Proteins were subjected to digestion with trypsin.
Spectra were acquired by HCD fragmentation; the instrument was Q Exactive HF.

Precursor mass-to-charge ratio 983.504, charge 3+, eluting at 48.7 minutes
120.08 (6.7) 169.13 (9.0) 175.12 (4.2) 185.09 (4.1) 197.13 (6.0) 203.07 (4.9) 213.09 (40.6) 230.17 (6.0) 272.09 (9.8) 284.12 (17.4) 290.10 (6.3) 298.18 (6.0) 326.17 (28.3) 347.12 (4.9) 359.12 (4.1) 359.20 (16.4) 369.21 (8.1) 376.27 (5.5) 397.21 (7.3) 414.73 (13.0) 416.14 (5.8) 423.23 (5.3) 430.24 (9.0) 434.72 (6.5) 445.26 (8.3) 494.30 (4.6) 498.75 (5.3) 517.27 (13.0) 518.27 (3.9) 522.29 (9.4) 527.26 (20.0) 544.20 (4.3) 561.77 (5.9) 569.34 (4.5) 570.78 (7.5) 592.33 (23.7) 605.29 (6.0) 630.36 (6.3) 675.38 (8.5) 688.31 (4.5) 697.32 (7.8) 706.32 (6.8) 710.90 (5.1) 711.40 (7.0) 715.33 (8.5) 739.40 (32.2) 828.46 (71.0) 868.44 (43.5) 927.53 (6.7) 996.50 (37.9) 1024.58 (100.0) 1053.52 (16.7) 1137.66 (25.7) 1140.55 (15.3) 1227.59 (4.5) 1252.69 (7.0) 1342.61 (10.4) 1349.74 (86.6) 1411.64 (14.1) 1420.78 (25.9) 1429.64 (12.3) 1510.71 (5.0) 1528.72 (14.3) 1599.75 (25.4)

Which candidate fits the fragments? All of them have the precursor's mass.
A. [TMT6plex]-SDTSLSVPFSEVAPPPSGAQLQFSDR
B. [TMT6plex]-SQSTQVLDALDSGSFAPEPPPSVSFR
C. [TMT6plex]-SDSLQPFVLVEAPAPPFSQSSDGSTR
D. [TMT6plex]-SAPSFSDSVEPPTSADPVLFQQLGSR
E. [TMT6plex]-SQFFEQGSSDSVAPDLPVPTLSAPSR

E ([TMT6plex]-SQFFEQGSSDSVAPDLPVPTLSAPSR). Matched b and y ions per candidate: 1 for A, 2 for B, 1 for C, 1 for D and 28 for E.

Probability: 99%
Fragment annotation:
  120.08 imm(F)
  169.13 internal-PV-CO
  175.12 y1+
  185.09 internal-PS
  197.13 internal-PV
  203.07 internal-SD
  213.09 internal-PD
  230.17 intact tag
  272.09 internal-SSD-H2O
  284.12 internal-APD
  290.10 internal-SSD
  298.18 internal-VPT
  326.17 internal-PDL
  347.12 internal-GSSD
  359.20 y3+
  369.21 internal-LSAP
  397.21 internal-APDL
  414.73 y8++
  423.23 internal-PDLP
  430.24 y4+
  445.26 b2+
  517.27 y5+
  522.29 internal-PDLPV
  569.34 y11++
  592.33 b3+
  630.36 y6+
  675.38 y13++
  710.90 y14++
  711.40 a4+
  739.40 b4+
  828.46 y8+
  868.44 b5+
  927.53 y9+
  996.50 b6+
  1024.58 y10+
  1053.52 b7+
  1137.66 y11+
  1140.55 b8+
  1227.59 b9+
  1252.69 y12+
  1342.61 b10+
  1349.74 y13+
  1411.64 b11-H2O+
  1420.78 y14+
  1429.64 b11+
  1510.71 b12-H2O+
  1528.72 b12+
  1599.75 b13+